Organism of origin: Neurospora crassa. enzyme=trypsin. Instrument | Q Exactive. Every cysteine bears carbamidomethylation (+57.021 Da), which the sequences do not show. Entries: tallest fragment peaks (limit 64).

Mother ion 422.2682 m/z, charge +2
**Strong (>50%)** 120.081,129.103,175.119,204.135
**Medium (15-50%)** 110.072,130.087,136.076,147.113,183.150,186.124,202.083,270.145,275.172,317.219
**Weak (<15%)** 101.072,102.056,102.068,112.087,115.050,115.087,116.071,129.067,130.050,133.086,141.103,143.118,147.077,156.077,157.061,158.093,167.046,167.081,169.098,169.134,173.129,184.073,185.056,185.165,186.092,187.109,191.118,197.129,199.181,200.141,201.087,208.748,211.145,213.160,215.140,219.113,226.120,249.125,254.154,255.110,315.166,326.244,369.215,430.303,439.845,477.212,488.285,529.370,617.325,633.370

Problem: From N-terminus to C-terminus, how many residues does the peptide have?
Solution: Length: 8 residues.

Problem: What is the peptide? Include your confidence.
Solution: SNLVILGK
Probability: 0.99

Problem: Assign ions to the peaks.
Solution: y1-H2O (129.10), y1-NH3 (130.09), y1 (147.11), b2-H2O (184.07), b2-NH3 (185.06), y2-H2O (186.12), y2-NH3 (187.11), b2 (202.08), y2 (204.14), b3 (315.17), y3 (317.22), internal-LVI (326.24), y4 (430.30), y5 (529.37)